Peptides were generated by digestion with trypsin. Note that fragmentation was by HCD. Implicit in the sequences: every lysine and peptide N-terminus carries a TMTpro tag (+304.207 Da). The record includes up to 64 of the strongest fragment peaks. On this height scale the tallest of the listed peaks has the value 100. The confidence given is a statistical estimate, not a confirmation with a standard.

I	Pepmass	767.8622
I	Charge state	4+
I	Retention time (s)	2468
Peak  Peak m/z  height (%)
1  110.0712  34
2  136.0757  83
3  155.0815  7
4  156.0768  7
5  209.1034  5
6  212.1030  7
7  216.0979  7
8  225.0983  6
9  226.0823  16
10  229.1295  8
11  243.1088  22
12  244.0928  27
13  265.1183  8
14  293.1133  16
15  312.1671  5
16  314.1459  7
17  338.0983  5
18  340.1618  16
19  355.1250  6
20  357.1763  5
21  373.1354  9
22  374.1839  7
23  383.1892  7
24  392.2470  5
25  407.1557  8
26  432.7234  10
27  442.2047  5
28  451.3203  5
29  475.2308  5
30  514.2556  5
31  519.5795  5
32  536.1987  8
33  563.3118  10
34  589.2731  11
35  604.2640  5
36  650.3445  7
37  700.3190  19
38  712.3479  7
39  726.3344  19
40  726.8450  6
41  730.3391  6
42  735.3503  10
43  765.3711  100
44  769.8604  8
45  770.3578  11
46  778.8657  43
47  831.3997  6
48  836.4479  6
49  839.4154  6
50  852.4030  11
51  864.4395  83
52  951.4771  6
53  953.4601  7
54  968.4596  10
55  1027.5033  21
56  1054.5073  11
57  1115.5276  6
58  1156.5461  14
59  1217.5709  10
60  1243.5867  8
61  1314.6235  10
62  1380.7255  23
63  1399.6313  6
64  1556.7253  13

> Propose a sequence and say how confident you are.
SGNSDVYENEIPGGQYTNLHFQAHS
Confidence: very strong

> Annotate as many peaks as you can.
  110.0712 imm H
  136.0757 imm Y
  155.0815 int PG
  209.1034 int AH
  212.1030 int PGG
  216.0979 int TN
  225.0983 y2-H2O
  226.0823 int EN-H2O
  243.1088 y2
  244.0928 int EN
  265.1183 int YT
  293.1133 int YE
  314.1459 y3
  340.1618 int PGGQ
  355.1250 int ENE-H2O
  357.1763 int NEI
  373.1354 int ENE
  392.2470 b1
  407.1557 int YEN
  442.2047 y4
  519.5795 y14^3+
  536.1987 int YENE
  563.3118 b3
  589.2731 y5
  650.3445 b4
  726.3344 y6
  730.3391 y13^2+
  765.3711 b5
  769.8604 y14-H2O^2+
  770.3578 y14-NH3^2+
  778.8657 y14^2+
  836.4479 a6
  839.4154 y7
  864.4395 b6
  953.4601 y8
  1027.5033 b7
  1054.5073 y9
  1156.5461 b8
  1217.5709 y10
  1399.6313 b10
  1556.7253 y14

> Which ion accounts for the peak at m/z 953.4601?
The peak at m/z 953.4601 is assigned to y8, which represents the last 8 residues (NLHFQAHS), charge 1+.

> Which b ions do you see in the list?
b1, b3, b4, b5, b6, b7, b8 and b10.